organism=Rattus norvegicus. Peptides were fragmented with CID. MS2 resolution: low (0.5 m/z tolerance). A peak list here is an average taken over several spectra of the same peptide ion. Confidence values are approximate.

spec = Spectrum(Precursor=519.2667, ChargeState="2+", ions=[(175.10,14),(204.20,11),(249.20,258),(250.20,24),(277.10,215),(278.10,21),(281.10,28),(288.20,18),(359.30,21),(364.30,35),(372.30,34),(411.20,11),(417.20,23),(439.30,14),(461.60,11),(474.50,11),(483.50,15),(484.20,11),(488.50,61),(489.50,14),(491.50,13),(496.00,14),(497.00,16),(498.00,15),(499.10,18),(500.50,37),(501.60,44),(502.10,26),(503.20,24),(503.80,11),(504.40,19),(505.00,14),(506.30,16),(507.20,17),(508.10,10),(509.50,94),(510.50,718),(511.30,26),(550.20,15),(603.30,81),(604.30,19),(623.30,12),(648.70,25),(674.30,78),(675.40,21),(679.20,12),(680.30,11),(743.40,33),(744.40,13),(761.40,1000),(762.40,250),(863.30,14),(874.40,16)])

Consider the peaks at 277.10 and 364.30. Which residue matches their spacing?
The distance between the peaks is 87.20, which fits the residue mass of serine (S), 87.03.

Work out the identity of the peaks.
249.20 a2; 277.10 b2; 359.30 y3; 364.30 b3; 372.30 y7-18^2; 417.20 b4-18; 488.50 y4; 489.50 y4 13C; 510.50 prec-18^2; 603.30 y5; 604.30 y5 13C; 674.30 y6; 675.40 y6 13C; 743.40 y7-18; 761.40 y7; 762.40 y7 13C

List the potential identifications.
YLSADEALR
How sure: 0.99

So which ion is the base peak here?
For m/z 761.40, the assignment is y7: the last 7 residues (SADEALR), charge 1+.